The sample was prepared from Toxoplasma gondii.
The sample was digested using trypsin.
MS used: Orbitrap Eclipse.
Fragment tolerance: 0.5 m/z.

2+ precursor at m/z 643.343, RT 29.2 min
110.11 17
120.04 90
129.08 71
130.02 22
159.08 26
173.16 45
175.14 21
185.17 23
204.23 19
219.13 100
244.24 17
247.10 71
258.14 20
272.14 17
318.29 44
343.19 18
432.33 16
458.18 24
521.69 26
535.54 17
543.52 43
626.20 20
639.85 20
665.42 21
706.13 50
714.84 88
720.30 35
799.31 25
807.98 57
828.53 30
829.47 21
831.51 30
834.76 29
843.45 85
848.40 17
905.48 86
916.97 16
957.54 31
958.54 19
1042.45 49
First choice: SLKEYAYLNGK, probable
Calculated mass: 1284.6714 Da | Matched intensity: 25% | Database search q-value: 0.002
Identified fragments: 204.23: y2, 318.29: y3, 665.42: y6, 828.53: y7, 957.54: y8, 543.52: y9^2+, 458.18: b4, 129.08: y1-H2O, 173.16: a2, 829.47: y7 isotope, 958.54: y8 isotope